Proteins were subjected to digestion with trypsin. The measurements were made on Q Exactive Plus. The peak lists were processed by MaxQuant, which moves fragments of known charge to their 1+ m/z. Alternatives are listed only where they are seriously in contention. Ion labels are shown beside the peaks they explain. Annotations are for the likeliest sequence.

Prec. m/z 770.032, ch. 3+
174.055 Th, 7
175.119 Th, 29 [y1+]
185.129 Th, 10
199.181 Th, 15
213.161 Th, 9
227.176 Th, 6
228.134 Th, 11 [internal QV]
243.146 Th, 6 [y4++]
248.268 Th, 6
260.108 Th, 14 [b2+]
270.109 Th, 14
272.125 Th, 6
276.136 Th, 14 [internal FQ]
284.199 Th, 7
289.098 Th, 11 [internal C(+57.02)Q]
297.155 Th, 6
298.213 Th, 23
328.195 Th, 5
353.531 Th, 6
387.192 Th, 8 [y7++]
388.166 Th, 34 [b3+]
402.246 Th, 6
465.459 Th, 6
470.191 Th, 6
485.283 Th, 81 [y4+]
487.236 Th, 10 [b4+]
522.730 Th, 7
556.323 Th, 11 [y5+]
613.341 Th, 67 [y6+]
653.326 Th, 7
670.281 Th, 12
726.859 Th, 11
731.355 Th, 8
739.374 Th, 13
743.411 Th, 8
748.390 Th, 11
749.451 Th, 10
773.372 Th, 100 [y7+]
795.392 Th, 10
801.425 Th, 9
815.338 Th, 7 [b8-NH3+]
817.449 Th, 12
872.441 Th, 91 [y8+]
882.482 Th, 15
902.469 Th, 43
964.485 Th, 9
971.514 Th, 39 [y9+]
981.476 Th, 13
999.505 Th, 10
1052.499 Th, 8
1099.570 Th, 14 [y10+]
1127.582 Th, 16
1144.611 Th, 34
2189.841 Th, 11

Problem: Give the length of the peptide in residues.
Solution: 21 residues in total.

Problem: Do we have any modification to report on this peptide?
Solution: Yes, record carbamidomethylation on C2 and carbamidomethylation on C15.

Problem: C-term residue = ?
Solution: Arginine, written R.

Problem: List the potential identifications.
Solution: VC(+57.02)QVSNGSETFQVVC(+57.02)GAPNVR
Estimated probability: 99%
Not ruled out: none found

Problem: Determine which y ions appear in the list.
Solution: y1, y4, y5, y6, y7, y8, y9 and y10.